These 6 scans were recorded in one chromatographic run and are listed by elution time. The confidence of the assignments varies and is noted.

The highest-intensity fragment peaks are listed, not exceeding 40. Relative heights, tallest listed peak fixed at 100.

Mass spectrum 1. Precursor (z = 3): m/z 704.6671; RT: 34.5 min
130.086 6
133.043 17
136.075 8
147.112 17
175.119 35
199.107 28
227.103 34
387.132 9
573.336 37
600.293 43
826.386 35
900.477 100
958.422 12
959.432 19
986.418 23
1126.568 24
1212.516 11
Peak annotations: 133.043 immonium C(cam), 175.119 y1, 199.107 int PT, 227.103 int PE, 387.132 int C(+57.02)PE, 573.336 y5, 600.293 b5, 826.386 b7, 900.477 y8, 958.422 a8, 986.418 b8, 1126.568 y10, 1212.516 b10
Leading candidate: RPVSC(+57.02)PEC(+57.02)PEPTQ(+0.98)PTVTR [very likely, 90%]

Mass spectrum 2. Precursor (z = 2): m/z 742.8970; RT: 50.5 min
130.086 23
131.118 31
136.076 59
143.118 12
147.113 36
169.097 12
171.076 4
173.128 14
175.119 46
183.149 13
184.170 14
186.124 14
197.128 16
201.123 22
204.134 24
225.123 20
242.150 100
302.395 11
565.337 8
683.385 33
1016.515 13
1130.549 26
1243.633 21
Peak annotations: 130.086 y1-NH3, 147.113 y1, 186.124 y2-H2O, 204.134 y2, 225.123 b2-NH3, 242.150 b2, 565.337 y5, 1016.515 y10, 1130.549 y11, 1243.633 y12
Leading candidate: LQINGGQ(+0.98)AHTFLGK [likely, 80%]

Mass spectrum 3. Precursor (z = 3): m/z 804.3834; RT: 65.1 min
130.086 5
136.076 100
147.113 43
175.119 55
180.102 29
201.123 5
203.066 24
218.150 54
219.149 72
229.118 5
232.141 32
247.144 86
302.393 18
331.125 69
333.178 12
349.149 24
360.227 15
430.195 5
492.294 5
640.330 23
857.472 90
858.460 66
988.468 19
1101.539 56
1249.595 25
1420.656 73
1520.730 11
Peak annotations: 136.076 immonium Y, 175.119 y1, 203.066 b2, 232.141 y2, 331.125 b3, 349.149 int YGQ, 360.227 int VFI, 430.195 b4, 492.294 y4, 1249.595 y10, 1420.656 y12
Leading candidate: SDQVYGQIVGNDHYNEVFIGR via the M+1 peak [likely, 80%]; else SDQVYGQ(+0.98)IVGNDHYNEVFIGR [long shot, 10%]

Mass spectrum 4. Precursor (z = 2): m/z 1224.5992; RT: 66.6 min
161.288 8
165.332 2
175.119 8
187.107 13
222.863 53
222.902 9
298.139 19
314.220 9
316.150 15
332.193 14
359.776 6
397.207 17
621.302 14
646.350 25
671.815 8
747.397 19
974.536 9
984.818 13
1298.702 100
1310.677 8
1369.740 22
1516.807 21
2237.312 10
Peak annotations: 187.107 a2, 298.139 b3-H2O, 316.150 b3, 332.193 y3, 397.207 b4-H2O, 646.350 y7, 747.397 y8, 1298.702 y13, 1369.740 y14, 1516.807 y15
Leading candidate: DVTVEGSN(+0.98)EFAPVQNLTGSAVGQK [very likely, 85%]

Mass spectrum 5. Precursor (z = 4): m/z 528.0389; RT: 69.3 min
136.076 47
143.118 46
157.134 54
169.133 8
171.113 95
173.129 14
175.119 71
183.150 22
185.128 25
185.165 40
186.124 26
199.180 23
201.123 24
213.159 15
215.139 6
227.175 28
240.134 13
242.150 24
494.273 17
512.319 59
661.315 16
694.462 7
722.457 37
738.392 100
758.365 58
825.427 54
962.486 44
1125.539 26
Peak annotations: 136.076 immonium Y, 143.118 a2, 157.134 int AI-CO, 171.113 b2, 173.129 int SL-CO, 175.119 y1, 185.128 int AI, 186.124 int GK, 201.123 int SL, 242.150 b3, 494.273 y4, 738.392 y6, 825.427 y7, 962.486 y8, 1125.539 y9
Leading candidate: LGAIGSLSVGKYHSPFFATR via the M+1 peak [very likely, 90%]

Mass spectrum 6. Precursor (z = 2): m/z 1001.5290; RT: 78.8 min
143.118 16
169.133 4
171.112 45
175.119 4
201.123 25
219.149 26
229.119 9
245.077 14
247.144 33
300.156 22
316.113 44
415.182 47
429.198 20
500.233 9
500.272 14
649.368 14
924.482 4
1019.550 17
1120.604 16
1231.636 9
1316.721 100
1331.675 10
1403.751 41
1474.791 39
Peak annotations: 143.118 a2, 171.112 b2, 201.123 int VT, 219.149 int FV-CO, 229.119 int DI, 245.077 int ED, 247.144 int FV, 300.156 b3, 316.113 int AED, 415.182 b4, 429.198 int AEDI, 649.368 y5, 1019.550 y9, 1120.604 y10, 1316.721 y12, 1403.751 y13, 1474.791 y14
Leading candidate: VAEDIASPVTAN(+0.98)AIQQFVK [very likely, 90%]

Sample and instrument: Proteolysis was carried out with trypsin. Acquisition was done on Q Exactive.